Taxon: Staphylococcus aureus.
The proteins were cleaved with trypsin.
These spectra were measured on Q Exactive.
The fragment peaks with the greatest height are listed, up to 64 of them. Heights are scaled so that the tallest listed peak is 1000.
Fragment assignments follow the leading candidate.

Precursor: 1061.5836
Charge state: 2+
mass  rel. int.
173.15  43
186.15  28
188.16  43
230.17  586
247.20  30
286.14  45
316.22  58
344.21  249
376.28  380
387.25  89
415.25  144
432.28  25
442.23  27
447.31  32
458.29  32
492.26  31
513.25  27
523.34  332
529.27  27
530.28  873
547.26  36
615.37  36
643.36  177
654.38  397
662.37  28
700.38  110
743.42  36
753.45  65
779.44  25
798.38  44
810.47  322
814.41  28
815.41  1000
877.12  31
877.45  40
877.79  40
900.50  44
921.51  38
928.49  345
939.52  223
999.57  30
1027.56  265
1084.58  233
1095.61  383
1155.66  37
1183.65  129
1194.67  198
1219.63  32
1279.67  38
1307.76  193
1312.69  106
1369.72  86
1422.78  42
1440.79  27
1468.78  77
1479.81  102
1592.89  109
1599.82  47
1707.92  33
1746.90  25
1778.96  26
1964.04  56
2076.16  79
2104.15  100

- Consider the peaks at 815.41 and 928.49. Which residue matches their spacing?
  The gap comes to 113.08. The residue that fits is leucine or isoleucine (L/I), residue mass 113.08.

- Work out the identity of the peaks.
  230.17: intact tag
286.14: int(DLG)
316.22: a1
344.21: b1
376.28: y1
387.25: a2
415.25: b2
513.25: b3-NH3
523.34: y2
530.28: b3
615.37: a4
643.36: b4
654.38: y3
700.38: b5
753.45: y4
798.38: b6-NH3
810.47: y5
815.41: b6
900.50: a7
921.51: y6-H2O
928.49: b7
939.52: y6
999.57: a8
1027.56: b8
1084.58: b9
1095.61: y8
1155.66: a10
1183.65: b10
1194.67: y9
1307.76: y10
1312.69: b11
1369.72: b12
1422.78: y11
1440.79: a13
1468.78: b13
1479.81: y12
1592.89: y13
1599.82: b14
1707.92: y14
1746.90: b15
1778.96: y15

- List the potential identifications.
  1) (tmt)-NADLGDIVGVEGVMFK(tmt), confident

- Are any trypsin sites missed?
  It has none.